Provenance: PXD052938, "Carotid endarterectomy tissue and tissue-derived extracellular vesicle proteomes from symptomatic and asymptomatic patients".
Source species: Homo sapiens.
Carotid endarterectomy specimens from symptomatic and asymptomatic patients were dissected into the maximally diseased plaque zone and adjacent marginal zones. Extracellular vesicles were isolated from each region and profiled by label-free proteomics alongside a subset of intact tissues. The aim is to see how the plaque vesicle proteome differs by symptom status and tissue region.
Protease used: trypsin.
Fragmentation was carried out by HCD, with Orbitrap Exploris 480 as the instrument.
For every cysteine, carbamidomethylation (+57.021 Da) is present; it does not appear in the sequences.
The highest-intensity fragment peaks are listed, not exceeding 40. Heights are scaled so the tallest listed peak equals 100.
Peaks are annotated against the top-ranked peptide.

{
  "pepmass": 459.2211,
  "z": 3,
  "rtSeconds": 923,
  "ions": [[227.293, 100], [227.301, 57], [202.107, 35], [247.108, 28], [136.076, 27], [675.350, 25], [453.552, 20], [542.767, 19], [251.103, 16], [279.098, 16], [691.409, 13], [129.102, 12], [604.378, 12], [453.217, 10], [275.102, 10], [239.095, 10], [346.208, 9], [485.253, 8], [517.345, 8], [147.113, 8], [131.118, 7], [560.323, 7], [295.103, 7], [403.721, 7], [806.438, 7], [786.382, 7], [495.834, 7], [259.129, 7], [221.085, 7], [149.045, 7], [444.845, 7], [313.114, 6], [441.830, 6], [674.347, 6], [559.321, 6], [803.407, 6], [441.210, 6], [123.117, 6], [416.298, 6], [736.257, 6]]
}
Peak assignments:
- y1, 147.113
- y3, 416.298
- y4, 517.345
- y5, 604.378
- y6, 691.409
- y6^2+, 346.208
- y7, 806.438
- y7^2+, 403.721
- y8^2+, 485.253
- y9^2+, 542.767
- y1-18, 129.102
- b2-17, 275.102
- parent-18^3+, 453.217
- imm(Y), 136.076
Interpretation: QYDYDSSTIRK
Assignment confidence: very high, 99%
Mods: none | Formula: C59H90N16O22 | Theoretical neutral mass: 1374.6416 Da | Precursor mass error: -0.1 ppm | Intensity explained: 27% | Protein: Protein Niban 1 (NIBAN1, Q9BZQ8) | Organism: Homo sapiens | Observed mass: 1374.641 Da | Order not fixed by the main ion series: Q1-Y2, I9-R10